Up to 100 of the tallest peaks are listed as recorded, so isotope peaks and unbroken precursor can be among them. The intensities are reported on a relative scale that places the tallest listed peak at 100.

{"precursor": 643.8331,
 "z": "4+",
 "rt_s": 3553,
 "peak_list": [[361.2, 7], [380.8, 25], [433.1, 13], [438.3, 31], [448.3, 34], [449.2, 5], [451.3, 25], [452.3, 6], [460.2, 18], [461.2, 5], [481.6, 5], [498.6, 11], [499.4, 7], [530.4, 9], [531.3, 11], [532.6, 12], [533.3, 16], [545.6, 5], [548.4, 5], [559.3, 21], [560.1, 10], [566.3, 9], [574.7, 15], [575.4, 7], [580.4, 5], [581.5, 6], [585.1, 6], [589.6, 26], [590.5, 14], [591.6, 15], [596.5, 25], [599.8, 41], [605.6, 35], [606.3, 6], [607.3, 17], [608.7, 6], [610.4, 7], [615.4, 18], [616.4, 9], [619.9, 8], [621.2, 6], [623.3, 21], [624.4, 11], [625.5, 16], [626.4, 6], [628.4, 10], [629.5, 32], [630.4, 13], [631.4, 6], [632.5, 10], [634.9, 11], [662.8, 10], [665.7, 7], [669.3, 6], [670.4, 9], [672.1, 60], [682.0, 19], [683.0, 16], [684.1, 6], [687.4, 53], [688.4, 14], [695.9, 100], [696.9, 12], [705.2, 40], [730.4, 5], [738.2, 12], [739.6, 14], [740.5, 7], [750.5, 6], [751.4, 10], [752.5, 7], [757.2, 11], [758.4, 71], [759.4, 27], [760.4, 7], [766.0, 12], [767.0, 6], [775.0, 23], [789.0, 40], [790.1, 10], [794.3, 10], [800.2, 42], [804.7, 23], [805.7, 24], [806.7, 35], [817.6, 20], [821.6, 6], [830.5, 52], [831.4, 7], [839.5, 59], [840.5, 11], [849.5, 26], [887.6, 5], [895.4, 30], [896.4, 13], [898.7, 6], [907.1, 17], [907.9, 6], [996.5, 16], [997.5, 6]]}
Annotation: 361.2 [y3 +GER]; 460.2 [y4 +V]; 559.3 [y5 +V]; 687.4 [y6 +Q]; 758.4 [y7 +A]; 895.4 [y8 +H]; 448.3 [y8^2]; 996.5 [y9 +T]; 849.5 [y15^2]; 907.1 [y16^2 +D]; 548.4 [b2 +[TMTpro]-SR]; 380.8 [b4^2 +PD]; 438.3 [b5^2 +D]; 695.9 [b10^2]; 789.0 [b11^2 +W]; 839.5 [b12^2 +T]; 629.5 [b14^3 +HA]; 672.1 [b15^3 +Q]; 705.2 [b16^3 +V]; 800.2 [b19^3 +VGE]; 669.3 [y6-H2O]; 830.5 [b12-H2O^2]; 531.3 [b2-NH3 or b7^2]; 461.2 [y4 M+1]; 560.1 [y5 M+1]; 688.4 [y6 M+1]; 759.4 [y7 M+1]; 896.4 [y8 M+1]; 997.5 [y9 M+1]
Putative peptide: [TMTpro]-SRPDDSVSELWTHAQVVGER
Match confidence: high
PTMs: a TMTpro tag on the N-terminus; Molecular formula: C104[13C]7H175N31[15N]2O37; Monoisotopic mass: 2571.3002 Da; Error: +1.2 ppm; Bonds covered: 12 of 19; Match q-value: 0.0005; From protein: Retinol-binding protein 3 (RBP3, P10745); Neutral mass: 2571.303 Da; Cleavage: one end was not made by the enzyme

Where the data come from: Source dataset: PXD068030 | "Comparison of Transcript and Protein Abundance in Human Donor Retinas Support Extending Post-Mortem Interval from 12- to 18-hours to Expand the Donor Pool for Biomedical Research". The sample was sourced from Homo sapiens. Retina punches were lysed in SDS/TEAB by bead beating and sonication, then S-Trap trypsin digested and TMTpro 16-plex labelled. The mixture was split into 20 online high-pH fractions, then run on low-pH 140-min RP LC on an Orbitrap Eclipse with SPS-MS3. Protease for the digest: trypsin. Recorded with CID fragmentation (instrument: Orbitrap Eclipse). Expect fragment mass errors of up to 0.5 m/z.